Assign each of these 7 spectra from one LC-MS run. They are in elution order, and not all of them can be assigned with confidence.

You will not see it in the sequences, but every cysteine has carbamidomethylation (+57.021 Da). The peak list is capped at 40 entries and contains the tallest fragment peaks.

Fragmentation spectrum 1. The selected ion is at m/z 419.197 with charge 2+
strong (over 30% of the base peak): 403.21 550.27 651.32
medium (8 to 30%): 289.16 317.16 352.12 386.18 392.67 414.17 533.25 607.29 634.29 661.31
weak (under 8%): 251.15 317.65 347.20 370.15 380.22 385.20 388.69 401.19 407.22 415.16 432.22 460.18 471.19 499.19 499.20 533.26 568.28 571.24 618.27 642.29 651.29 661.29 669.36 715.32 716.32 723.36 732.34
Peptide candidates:
  DATFNNR (confidence 0.95)
Annotation: 317.16 = y5-H2O 2+, 317.65 = y5-NH3 2+, 386.18 = y3-NH3, 403.21 = y3, 533.25 = y4-NH3, 550.27 = y4, 634.29 = y5-NH3, 651.32 = y5

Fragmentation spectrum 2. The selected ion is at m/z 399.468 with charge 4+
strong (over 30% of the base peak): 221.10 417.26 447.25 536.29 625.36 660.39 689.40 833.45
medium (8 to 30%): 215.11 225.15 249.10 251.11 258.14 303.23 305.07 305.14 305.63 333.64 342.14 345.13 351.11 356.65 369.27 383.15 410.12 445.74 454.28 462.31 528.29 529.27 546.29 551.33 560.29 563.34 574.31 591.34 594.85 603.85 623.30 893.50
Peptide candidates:
  [-17.0265]-QHPTVRPHLEGGKR (confidence 0.90)
Annotation: 221.10 = a2, 249.10 = b2, 417.26 = y4, 447.25 = y8 2+, 454.28 = int. PTVR, 528.29 = y5-H2O, 529.27 = y5-NH3, 546.29 = y5, 551.33 = int. PTVRP, 625.36 = y11 2+, 893.50 = y8

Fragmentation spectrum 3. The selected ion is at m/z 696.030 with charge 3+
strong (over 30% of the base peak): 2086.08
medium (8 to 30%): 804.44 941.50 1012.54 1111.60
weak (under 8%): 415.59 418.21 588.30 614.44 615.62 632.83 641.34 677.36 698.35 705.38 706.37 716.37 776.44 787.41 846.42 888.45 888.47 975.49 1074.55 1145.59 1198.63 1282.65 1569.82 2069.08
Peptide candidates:
  RGVSTGFVHAVSTAQAVQDR (confidence 0.99)
Annotation: 418.21 = y3, 588.30 = y5, 632.83 = y12-H2O 2+, 641.34 = b13-H2O 2+, 716.37 = y6, 776.44 = a8, 787.41 = y7, 804.44 = b8, 888.45 = y8, 941.50 = b9, 975.49 = y9, 1012.54 = b10, 1074.55 = y10, 1111.60 = b11, 1145.59 = y11, 1198.63 = b12, 1282.65 = y12, 1569.82 = b16, 2086.08 = precursor

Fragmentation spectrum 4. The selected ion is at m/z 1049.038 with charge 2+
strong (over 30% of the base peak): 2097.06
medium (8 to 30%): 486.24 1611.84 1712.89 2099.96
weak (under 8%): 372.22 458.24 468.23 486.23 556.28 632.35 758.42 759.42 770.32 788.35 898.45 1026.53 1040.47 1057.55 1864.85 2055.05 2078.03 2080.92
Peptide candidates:
  GPMVTPPAFAAPDAASVEAVAK (confidence 0.60)
  none of these (confidence 0.40)
Annotation: 468.23 = b5-H2O, 486.24 = b5, 556.28 = y12-NH3 2+, 898.45 = b9, 1057.55 = y11, 1611.84 = y17, 1712.89 = y18, 2097.06 = precursor

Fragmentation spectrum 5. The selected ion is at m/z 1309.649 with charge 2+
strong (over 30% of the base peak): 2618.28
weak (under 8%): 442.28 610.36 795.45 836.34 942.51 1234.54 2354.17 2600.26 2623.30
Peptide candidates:
  YTAGGEQENQGVELTVFGQPAPGLR (confidence 0.90)
Annotation: 442.28 = y4, 610.36 = y6, 795.45 = y8, 836.34 = b8, 942.51 = y9, 1234.54 = b12, 2354.17 = y23, 2618.28 = precursor

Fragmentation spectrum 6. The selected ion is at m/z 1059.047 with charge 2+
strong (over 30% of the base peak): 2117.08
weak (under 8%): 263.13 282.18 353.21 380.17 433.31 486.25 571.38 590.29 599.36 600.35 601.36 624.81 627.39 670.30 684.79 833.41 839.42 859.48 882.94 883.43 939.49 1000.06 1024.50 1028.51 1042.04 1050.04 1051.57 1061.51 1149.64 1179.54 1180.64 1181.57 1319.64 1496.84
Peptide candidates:
  APALVFVTHNVEEAVYMAR (confidence 0.90)
Annotation: 353.21 = b4, 599.36 = b6, 833.41 = y14 2+, 839.42 = y7, 882.94 = y15 2+, 939.49 = y16 2+, 1050.04 = precursor-H2O 2+, 1149.64 = b11, 1181.57 = y10, 2117.08 = precursor

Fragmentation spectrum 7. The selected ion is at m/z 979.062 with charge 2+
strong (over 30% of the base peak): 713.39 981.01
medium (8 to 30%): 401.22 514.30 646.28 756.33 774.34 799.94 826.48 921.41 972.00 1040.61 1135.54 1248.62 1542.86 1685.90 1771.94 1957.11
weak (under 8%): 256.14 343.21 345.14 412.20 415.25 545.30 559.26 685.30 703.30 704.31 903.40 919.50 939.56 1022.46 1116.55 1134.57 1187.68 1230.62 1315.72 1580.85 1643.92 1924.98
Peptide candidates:
  SLITPVVITNGEAFQIVR (confidence 0.60)
  none of these (confidence 0.40)
Annotation: 415.25 = b4, 919.50 = y8, 1134.57 = y10, 1542.86 = y14, 1643.92 = y15, 1957.11 = precursor

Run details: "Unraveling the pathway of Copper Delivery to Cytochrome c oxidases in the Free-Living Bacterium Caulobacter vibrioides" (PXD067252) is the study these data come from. The sample is from Caulobacter vibrioides NA1000. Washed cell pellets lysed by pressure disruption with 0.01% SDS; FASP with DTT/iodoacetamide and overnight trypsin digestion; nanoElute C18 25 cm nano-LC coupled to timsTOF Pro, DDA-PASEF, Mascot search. Sample conditions: strain: NA1000; material: whole cells. The peptides result from digestion with trypsin. Instrument used: timsTOF Pro.